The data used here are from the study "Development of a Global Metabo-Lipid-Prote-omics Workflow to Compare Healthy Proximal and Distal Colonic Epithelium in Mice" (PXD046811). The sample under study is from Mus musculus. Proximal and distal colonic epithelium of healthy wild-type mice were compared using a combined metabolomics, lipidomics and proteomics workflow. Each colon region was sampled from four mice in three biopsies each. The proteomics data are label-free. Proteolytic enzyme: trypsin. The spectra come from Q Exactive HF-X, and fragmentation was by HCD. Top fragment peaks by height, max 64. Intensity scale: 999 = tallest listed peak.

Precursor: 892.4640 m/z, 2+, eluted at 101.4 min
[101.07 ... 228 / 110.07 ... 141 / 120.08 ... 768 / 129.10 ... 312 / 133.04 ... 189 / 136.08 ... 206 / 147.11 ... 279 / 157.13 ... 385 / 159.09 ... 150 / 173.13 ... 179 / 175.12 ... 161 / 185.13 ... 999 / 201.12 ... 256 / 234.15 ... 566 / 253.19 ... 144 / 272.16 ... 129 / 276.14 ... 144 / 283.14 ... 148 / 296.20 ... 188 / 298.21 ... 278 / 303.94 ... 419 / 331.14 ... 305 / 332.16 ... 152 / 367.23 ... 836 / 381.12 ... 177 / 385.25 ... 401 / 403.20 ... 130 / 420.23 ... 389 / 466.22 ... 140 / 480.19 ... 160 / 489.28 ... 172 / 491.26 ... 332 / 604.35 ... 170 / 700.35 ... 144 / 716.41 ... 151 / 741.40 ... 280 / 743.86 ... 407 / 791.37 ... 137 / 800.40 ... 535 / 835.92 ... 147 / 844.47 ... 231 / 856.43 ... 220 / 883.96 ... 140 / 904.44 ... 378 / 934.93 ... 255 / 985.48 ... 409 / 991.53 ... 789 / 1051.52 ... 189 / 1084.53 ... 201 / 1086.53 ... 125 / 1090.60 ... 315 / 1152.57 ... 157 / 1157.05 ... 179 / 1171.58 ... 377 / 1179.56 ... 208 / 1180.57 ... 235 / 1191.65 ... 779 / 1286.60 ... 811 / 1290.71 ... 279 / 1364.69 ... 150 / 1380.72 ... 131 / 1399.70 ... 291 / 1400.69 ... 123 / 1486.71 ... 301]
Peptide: IGC(+57.02)YVTVFQNISNLR
Assignment confidence: secure
PTMs: carbamidomethylation on C3; Matched intensity: 28%; Protein: Bridging integrator 2 (Bin2, D3Z6Q9); Protein positions: 203-217
Assignments:
[101.07 ... 228 [immonium Q] / 110.07 ... 141 [?] / 120.08 ... 768 [immonium F] / 129.10 ... 312 [?] / 133.04 ... 189 [immonium C(cam)] / 136.08 ... 206 [immonium Y] / 147.11 ... 279 [?] / 157.13 ... 385 [?] / 159.09 ... 150 [?] / 173.13 ... 179 [?] / 175.12 ... 161 [y1] / 185.13 ... 999 [?] / 201.12 ... 256 [?] / 234.15 ... 566 [?] / 253.19 ... 144 [?] / 272.16 ... 129 [?] / 276.14 ... 144 [?] / 283.14 ... 148 [?] / 296.20 ... 188 [?] / 298.21 ... 278 [?] / 303.94 ... 419 [?] / 331.14 ... 305 [b3] / 332.16 ... 152 [?] / 367.23 ... 836 [?] / 381.12 ... 177 [int(GC(+57.02)Y)] / 385.25 ... 401 [?] / 403.20 ... 130 [?] / 420.23 ... 389 [?] / 466.22 ... 140 [?] / 480.19 ... 160 [int(GC(+57.02)YV)] / 489.28 ... 172 [y4] / 491.26 ... 332 [?] / 604.35 ... 170 [?] / 700.35 ... 144 [?] / 716.41 ... 151 [y6] / 741.40 ... 280 [?] / 743.86 ... 407 [?] / 791.37 ... 137 [?] / 800.40 ... 535 [?] / 835.92 ... 147 [y14^2] / 844.47 ... 231 [y7] / 856.43 ... 220 [?] / 883.96 ... 140 [precursor-NH3^2] / 904.44 ... 378 [?] / 934.93 ... 255 [?] / 985.48 ... 409 [?] / 991.53 ... 789 [y8] / 1051.52 ... 189 [?] / 1084.53 ... 201 [?] / 1086.53 ... 125 [?] / 1090.60 ... 315 [y9] / 1152.57 ... 157 [?] / 1157.05 ... 179 [?] / 1171.58 ... 377 [?] / 1179.56 ... 208 [?] / 1180.57 ... 235 [?] / 1191.65 ... 779 [y10] / 1286.60 ... 811 [?] / 1290.71 ... 279 [y11] / 1364.69 ... 150 [?] / 1380.72 ... 131 [?] / 1399.70 ... 291 [?] / 1400.69 ... 123 [?] / 1486.71 ... 301 [?]]